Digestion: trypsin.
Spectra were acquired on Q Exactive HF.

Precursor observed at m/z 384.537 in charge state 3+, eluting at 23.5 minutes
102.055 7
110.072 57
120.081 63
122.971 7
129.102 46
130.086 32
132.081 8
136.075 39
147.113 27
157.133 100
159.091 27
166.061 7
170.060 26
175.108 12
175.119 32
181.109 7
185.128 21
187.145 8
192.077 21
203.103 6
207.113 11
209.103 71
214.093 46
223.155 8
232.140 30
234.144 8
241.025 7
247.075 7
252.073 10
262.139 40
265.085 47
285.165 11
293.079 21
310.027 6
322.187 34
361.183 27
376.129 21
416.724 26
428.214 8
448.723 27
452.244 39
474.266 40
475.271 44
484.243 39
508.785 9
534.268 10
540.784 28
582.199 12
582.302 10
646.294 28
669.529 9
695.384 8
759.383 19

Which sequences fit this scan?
{"ALAHLHQM(ox)SK": "99%"}

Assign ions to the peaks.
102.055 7 unassigned
110.072 57 Imm-H
120.081 63 unassigned
122.971 7 unassigned
129.102 46 y1-H2O
130.086 32 y1-NH3
132.081 8 unassigned
136.075 39 unassigned
147.113 27 y1
157.133 100 a2
159.091 27 unassigned
166.061 7 unassigned
170.060 26 unassigned
175.108 12 unassigned
175.119 32 unassigned
181.109 7 unassigned
185.128 21 b2
187.145 8 unassigned
192.077 21 unassigned
203.103 6 unassigned
207.113 11 unassigned
209.103 71 unassigned
214.093 46 unassigned
223.155 8 unassigned
232.140 30 unassigned
234.144 8 y2
241.025 7 unassigned
247.075 7 unassigned
252.073 10 unassigned
262.139 40 unassigned
265.085 47 unassigned
285.165 11 unassigned
293.079 21 unassigned
310.027 6 unassigned
322.187 34 b6++
361.183 27 unassigned
376.129 21 unassigned
416.724 26 y7-CH4SO++
428.214 8 unassigned
448.723 27 y7++
452.244 39 y8-CH4SO++
474.266 40 unassigned
475.271 44 unassigned
484.243 39 y8++
508.785 9 y9-CH4SO++
534.268 10 unassigned
540.784 28 y9++
582.199 12 unassigned
582.302 10 y5-CH4SO
646.294 28 y5
669.529 9 unassigned
695.384 8 y6-CH4SO
759.383 19 y6

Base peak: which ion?
m/z 157.133 represents a2, namely the first 2 residues (AL), charge 1+, minus CO.

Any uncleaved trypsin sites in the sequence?
Count: 0.

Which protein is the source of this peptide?
ATP-dependent DNA helicase Q4 (Recql4, Q75NR7), residues 1075 to 1084.

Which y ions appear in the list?
y1, y2, y5, y6, y7, y8 and y9.